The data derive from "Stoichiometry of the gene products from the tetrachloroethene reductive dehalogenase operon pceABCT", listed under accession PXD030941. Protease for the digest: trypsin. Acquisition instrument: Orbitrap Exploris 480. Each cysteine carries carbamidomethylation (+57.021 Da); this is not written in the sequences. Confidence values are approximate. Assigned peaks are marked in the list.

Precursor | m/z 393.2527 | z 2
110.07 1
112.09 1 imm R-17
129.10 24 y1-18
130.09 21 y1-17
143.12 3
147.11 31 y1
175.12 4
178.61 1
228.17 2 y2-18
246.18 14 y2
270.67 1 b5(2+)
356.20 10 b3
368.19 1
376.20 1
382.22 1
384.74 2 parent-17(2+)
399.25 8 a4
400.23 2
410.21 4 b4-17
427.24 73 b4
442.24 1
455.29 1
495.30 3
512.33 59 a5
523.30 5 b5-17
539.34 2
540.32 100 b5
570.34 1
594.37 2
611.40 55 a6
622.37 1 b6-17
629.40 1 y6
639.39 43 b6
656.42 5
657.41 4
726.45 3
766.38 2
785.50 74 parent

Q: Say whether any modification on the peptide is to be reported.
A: No, there is none to report.

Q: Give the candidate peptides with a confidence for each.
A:
1) RAQAIVK, high, 98%

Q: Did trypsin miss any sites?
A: Yes; the enzyme missed 1, after R1.

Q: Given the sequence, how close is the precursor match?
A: Calc. m/z 393.2532, error -1.4 ppm.

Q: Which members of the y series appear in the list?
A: y1, y2 and y6.

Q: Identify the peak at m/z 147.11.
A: The identity of the m/z 147.11 peak is y1: the last residue (K), charge 1+.